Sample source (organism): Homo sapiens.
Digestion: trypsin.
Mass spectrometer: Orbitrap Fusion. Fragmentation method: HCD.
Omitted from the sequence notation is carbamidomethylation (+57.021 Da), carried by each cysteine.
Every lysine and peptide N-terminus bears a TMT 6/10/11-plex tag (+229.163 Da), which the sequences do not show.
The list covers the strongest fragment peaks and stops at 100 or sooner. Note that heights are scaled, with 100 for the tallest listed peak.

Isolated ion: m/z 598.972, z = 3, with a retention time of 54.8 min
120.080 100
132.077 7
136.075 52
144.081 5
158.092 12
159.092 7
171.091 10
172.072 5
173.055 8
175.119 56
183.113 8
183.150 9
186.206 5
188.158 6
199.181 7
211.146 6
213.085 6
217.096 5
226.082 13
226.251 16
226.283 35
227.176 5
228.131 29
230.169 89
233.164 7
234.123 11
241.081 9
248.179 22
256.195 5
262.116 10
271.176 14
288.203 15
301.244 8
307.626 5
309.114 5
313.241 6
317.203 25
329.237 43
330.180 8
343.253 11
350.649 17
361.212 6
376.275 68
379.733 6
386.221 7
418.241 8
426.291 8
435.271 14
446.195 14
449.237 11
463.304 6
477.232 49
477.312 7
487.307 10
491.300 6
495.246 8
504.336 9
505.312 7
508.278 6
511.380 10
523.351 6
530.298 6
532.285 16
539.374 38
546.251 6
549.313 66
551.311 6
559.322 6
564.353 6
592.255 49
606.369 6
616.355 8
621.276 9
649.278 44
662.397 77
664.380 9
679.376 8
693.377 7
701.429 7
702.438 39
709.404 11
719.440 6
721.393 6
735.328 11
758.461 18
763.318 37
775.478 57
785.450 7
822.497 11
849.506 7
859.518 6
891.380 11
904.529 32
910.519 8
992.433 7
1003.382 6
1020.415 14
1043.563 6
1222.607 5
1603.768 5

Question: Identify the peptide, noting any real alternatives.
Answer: SCDGNQELLNFLR
Estimated confidence: 0.99

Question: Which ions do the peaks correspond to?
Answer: immonium F 120.080, y1-NH3 158.092, int GN 172.072, int DG 173.055, y1 175.119, int LL-CO 199.181, int LL 227.176, int LN 228.131, whole tag 230.169, int NF-CO 234.123, int NF 262.116, y2-NH3 271.176, y2 288.203, b1 317.203, y6-NH3^2 379.733, y3-NH3 418.241, y3 435.271, a2 449.237, b2 477.232, y8-NH3^2 508.278, y4-NH3 532.285, y4 549.313, b3 592.255, b4 649.278, y5 662.397, a5 735.328, y6-NH3 758.461, b5 763.318, y6 775.478, b6 891.380, y7 904.529, a7 992.433, b7 1020.415, b12-NH3 1603.768